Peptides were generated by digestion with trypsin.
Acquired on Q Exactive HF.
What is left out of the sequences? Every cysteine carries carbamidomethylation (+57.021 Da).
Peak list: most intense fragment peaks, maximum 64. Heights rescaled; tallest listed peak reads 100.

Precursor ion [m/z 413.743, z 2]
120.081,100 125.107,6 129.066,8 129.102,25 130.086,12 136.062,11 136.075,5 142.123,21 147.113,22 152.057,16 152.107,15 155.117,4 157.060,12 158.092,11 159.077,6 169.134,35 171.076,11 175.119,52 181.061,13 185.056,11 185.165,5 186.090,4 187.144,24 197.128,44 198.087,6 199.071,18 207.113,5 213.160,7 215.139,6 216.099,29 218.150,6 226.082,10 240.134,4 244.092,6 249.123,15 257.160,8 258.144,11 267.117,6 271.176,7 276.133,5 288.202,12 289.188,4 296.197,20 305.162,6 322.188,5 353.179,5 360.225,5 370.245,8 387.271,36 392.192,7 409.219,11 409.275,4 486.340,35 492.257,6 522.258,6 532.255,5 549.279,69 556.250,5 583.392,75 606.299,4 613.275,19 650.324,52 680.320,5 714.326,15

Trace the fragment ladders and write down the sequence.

The precursor sits at m/z 413.743 with charge 2+, so the neutral mass is 825.471 Da.

y series (read from the C-terminus; start 19.018, water plus a proton):
y1 175.119: +156.101 = R
y2 288.202: +113.083 = L/I
y3 387.271: +99.069 = V
y4 486.340: +99.069 = V
y5 583.392: +97.052 = P
Difference between MH+ and the last y ion: 243.09 = a gap that fits D + Q, or E + N, or G + W (order open)

These steps get as far as [243.09]PVVLR, leaving the gaps open. Mass does not tell L from I, so L stands for either.

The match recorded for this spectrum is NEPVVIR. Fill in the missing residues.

243.09 = NE (calculated 243.086)
Its calculated mass is 825.471 Da, and the precursor gives 825.471.

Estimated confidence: 98%
Fragment ions:
158.09 y1-NH3
175.12 y1
216.10 a2
226.08 b2-H2O
244.09 b2
271.18 y2-NH3
288.20 y2
296.20 internal PVV
370.25 y3-NH3
387.27 y3
486.34 y4
522.26 b5-NH3
583.39 y5